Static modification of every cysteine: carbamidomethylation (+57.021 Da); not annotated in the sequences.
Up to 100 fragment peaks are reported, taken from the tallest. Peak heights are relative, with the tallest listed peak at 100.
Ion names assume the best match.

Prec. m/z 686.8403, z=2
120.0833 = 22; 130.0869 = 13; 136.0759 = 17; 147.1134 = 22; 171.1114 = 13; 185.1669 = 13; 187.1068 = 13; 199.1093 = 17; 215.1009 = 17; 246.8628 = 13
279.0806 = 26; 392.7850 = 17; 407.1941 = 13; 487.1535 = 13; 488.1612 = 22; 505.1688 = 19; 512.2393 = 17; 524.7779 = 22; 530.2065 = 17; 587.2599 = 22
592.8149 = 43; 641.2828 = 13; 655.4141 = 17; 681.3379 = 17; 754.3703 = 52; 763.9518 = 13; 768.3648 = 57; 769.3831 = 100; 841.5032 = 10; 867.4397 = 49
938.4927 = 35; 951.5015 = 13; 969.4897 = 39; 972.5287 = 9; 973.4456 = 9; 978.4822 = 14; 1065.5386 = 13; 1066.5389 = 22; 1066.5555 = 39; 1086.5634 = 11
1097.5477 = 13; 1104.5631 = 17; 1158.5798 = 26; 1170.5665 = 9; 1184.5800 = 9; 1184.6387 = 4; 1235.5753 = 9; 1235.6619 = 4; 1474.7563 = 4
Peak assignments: 512.2393 y4+, 641.2828 y5+ +E, 754.3703 y6+ +L, 867.4397 y7+ +I, 938.4927 y8+ +A, 1158.5798 y10+ +GY, 215.1009 b2+ +DV, 407.1941 y3-H2O+, 187.1068 a2+, 136.0759 imm Y
Top candidate: DVGYAILESYSR, 0.90
Chemical formula: C61H93N15O21
Calculated monoisotopic mass: 1371.6670 Da
Mass error: -0.7 ppm
Explained intensity: 25%
From protein: Rho guanine nucleotide exchange factor like (CEY00_Acc09906, A0A2R6R4D8)
Location: 334-345
Protein's organism: Actinidia chinensis
Stretches of unproven order: D1-V2, G3-Y4, S9-R12

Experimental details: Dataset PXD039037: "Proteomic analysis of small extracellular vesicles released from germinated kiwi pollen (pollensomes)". Taxon: Actinidia chinensis. Extracellular vesicles (pollensomes) were isolated from the medium of kiwi pollen germinated in vitro and profiled by proteomics. The aim was to characterise the vesicle proteome and its markers such as ALIX homolog. The sample: material: extracellular vesicles from pollen; treatment: germinated pollen; medium: germination medium (10% sucrose, boric acid, calcium nitrate). The digesting enzyme was trypsin. The spectra were recorded on TripleTOF 6600.